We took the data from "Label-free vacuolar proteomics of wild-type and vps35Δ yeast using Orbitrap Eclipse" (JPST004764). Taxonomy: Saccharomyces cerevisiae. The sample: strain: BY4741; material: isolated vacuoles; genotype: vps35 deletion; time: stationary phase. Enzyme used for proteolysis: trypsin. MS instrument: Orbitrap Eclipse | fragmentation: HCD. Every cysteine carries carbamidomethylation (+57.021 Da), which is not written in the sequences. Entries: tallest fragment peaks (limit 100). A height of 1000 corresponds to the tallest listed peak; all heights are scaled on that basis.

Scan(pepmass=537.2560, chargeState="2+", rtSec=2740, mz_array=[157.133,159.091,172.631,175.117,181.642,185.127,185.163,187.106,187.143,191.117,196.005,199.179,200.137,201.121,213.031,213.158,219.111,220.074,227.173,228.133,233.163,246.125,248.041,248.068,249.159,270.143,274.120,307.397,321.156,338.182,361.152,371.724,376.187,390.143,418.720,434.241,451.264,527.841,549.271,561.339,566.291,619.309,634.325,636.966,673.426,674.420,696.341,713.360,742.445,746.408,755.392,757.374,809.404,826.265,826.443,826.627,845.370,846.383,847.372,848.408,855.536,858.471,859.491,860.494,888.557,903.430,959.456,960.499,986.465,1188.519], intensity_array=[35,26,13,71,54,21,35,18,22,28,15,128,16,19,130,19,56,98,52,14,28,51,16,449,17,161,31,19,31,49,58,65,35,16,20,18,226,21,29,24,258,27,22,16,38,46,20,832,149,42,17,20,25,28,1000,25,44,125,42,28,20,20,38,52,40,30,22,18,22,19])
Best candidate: SCLFDLYR (firm)
Error: -3.5 ppm
Explained intensity: 62%
Bonds covered: 7 of 7
Protein's organism: Saccharomyces cerevisiae
Precursor neutral mass: 1072.497 Da
Fragment annotation: 175.117: y(1); 220.074: a(2); 246.125: int(CL-CO); 248.068: b(2); 274.120: int(CL); 321.156: y(2)-NH3; 338.182: y(2); 361.152: b(3); 376.187: int(LFD); 434.241: y(3)-NH3; 451.264: y(3); 549.271: y(4)-NH3; 566.291: y(4); 696.341: y(5)-NH3; 713.360: y(5); 826.443: y(6); 986.465: y(7)